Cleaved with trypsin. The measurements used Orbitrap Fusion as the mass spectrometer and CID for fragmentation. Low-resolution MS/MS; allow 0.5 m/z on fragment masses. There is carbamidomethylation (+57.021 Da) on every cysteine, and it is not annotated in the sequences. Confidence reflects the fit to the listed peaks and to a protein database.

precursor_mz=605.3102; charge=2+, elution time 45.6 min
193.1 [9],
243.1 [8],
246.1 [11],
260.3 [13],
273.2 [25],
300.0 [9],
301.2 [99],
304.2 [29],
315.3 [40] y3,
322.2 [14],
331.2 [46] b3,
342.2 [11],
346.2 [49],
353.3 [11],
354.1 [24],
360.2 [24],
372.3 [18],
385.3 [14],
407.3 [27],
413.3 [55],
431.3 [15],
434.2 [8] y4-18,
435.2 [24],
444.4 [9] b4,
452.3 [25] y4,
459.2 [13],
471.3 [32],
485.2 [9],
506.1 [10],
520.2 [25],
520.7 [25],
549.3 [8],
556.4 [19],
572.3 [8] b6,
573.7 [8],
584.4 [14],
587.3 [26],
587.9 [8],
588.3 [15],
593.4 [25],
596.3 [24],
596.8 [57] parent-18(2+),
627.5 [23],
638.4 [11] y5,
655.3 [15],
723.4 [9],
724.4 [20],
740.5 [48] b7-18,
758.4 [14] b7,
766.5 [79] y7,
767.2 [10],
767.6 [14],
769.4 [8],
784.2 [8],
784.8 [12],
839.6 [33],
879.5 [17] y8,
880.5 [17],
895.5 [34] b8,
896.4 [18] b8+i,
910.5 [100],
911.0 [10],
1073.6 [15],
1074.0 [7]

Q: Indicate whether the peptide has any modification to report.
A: None.

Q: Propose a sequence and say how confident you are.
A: VACIGAWHPAK
Confidence: 99%
Next best: n/a

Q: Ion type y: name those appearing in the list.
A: y3, y4, y5, y7 and y8.

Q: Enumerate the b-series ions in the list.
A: b3, b4, b6, b7 and b8.

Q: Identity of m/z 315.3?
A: m/z 315.3 corresponds to y3, i.e. the last 3 residues (PAK), charge 1+.

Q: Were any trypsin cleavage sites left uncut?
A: No, none.